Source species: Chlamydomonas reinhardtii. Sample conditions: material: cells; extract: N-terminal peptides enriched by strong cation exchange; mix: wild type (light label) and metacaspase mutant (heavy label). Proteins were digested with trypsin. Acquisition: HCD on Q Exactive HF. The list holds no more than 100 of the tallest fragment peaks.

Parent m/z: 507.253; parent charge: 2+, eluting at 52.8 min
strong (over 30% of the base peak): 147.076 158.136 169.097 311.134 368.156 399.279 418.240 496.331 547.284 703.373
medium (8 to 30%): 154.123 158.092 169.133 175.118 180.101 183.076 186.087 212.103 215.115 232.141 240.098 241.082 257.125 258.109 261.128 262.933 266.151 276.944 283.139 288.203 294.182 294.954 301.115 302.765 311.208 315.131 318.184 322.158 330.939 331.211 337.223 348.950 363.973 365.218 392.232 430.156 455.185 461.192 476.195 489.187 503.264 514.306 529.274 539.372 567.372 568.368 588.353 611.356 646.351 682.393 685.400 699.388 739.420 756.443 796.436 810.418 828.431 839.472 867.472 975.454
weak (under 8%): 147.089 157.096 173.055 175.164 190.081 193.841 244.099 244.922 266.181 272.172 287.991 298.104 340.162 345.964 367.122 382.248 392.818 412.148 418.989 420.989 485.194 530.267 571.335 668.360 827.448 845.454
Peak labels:
y1 +R: 175.118
y2 +G: 232.141
y3 +V: 331.211
y4 +S: 418.240
y5 +E: 547.284
y6 +V: 646.351
y7 +G: 703.373
b2 +[-17.0265]-QA: 183.076
b3 +G: 240.098
b4 +A: 311.134
b5 +G: 368.156
y1-NH3: 158.092
y2-NH3: 215.115
y5-H2O: 529.274
a3: 212.103
a4: 283.139
a5: 340.162
GAG internal: 186.087
AGAG internal: 257.125
Best hit: [-17.0265]-QAGAGVESVGR (prob. 0.99)
Modified residues: cyclisation to pyroglutamate on the N-terminus | Matched intensity: 32% | Bond coverage: 9 of 10 | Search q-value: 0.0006